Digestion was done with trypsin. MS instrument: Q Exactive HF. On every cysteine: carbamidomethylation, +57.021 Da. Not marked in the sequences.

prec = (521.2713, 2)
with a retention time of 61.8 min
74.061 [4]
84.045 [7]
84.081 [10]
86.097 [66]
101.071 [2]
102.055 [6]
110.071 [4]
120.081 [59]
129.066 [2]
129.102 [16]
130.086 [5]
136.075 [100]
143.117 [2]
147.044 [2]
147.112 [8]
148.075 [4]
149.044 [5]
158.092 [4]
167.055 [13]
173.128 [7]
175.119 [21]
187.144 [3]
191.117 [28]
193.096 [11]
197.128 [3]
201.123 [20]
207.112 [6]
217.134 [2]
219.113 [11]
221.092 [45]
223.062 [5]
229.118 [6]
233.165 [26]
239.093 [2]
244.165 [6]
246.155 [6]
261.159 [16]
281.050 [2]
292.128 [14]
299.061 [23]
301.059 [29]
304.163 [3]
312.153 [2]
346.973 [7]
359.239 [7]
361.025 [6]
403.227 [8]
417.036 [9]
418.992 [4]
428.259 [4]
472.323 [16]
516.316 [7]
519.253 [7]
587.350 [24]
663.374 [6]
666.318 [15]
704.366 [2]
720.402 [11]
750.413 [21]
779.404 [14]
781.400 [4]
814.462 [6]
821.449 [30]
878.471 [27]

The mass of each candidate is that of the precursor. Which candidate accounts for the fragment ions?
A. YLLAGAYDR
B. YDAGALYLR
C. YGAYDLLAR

C, sequence YGAYDLLAR. The matched b and y ions number 2 for A, 2 for B and 10 for C.

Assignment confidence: very strong
Peak identities:
86.10  L/I immonium
101.07  int GA-CO
129.07  int GA
136.08  Y immonium
158.09  y1-NH3
175.12  y1
193.10  a2
201.12  int DL-CO
221.09  b2
229.12  int DL
246.16  y2
292.13  b3
359.24  y3
472.32  y4
587.35  y5
750.41  y6
821.45  y7
878.47  y8